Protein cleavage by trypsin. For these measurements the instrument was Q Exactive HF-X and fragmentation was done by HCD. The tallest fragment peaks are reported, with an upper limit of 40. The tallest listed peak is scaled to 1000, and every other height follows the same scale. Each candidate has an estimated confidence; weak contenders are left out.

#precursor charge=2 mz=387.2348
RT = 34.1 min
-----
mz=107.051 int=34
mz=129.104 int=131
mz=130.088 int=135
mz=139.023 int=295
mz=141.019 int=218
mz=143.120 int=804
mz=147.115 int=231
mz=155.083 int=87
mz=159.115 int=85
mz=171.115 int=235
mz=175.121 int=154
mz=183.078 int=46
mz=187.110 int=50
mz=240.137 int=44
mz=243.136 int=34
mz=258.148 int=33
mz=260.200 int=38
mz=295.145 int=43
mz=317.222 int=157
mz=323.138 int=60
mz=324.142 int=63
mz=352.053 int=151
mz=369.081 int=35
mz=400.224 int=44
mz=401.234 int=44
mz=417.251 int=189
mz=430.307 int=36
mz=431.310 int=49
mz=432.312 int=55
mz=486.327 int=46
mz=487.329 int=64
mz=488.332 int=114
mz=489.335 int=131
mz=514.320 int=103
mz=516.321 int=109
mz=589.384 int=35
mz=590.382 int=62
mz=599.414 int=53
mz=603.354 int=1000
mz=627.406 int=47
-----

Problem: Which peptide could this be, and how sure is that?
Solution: AVSVLER (good)

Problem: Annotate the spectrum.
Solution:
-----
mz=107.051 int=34 [unknown]
mz=129.104 int=131 [unknown]
mz=130.088 int=135 [unknown]
mz=139.023 int=295 [unknown]
mz=141.019 int=218 [unknown]
mz=143.120 int=804 [a2]
mz=147.115 int=231 [unknown]
mz=155.083 int=87 [unknown]
mz=159.115 int=85 [VS-CO internal]
mz=171.115 int=235 [b2]
mz=175.121 int=154 [y1]
mz=183.078 int=46 [unknown]
mz=187.110 int=50 [VS internal]
mz=240.137 int=44 [b3-H2O]
mz=243.136 int=34 [LE internal]
mz=258.148 int=33 [b3]
mz=260.200 int=38 [unknown]
mz=295.145 int=43 [unknown]
mz=317.222 int=157 [unknown]
mz=323.138 int=60 [unknown]
mz=324.142 int=63 [unknown]
mz=352.053 int=151 [unknown]
mz=369.081 int=35 [unknown]
mz=400.224 int=44 [y3-NH3]
mz=401.234 int=44 [unknown]
mz=417.251 int=189 [y3]
mz=430.307 int=36 [unknown]
mz=431.310 int=49 [unknown]
mz=432.312 int=55 [unknown]
mz=486.327 int=46 [unknown]
mz=487.329 int=64 [unknown]
mz=488.332 int=114 [unknown]
mz=489.335 int=131 [unknown]
mz=514.320 int=103 [unknown]
mz=516.321 int=109 [y4]
mz=589.384 int=35 [unknown]
mz=590.382 int=62 [unknown]
mz=599.414 int=53 [unknown]
mz=603.354 int=1000 [y5]
mz=627.406 int=47 [unknown]
-----

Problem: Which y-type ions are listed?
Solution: y1, y3, y4 and y5.

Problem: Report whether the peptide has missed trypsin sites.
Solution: None were missed.

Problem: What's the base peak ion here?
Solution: It is y5 at m/z 603.354: the last 5 residues (SVLER), charge 1+.